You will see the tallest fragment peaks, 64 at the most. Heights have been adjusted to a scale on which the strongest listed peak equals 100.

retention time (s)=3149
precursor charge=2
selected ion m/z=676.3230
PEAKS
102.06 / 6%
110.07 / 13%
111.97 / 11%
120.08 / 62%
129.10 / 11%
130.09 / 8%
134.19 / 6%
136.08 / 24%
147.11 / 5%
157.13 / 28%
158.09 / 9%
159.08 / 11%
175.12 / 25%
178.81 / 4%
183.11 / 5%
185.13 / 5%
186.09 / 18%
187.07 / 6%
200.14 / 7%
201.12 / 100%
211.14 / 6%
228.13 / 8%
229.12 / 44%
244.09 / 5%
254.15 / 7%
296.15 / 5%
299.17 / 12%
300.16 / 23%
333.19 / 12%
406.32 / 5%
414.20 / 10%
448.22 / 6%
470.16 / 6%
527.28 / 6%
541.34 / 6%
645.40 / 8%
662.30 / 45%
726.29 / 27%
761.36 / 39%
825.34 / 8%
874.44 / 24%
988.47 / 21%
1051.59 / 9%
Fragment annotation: y1 +R (175.12) | y3 +SA (333.19) | y4 +D (448.22) | y6 +M[Oxidation]M (726.29) | y7 +V (825.34) | b2 +DI (229.12) | b3 +A (300.16) | b4 +N (414.20) | b5 +L (527.28) | y1-NH3 (158.09) | y7-CH4SO (761.36) | y8-CH4SO (874.44) | a2 (201.12) | int IAN (299.17)
Shortlist:
#1 DIANLVM[Oxidation]MDSAR (prob. 0.55)
#2 DIANLVMM[Oxidation]DSAR (prob. 0.40)
These differ only in where the modification sits.

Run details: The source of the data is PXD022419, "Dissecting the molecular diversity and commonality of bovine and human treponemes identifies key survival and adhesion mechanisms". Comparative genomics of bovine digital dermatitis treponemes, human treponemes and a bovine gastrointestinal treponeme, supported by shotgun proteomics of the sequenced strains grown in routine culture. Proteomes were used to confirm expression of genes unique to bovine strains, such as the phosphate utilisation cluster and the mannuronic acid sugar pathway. Sample details: organism: Treponema pedis; material: cell pellet. The proteins had been digested by trypsin. Spectra from Q Exactive.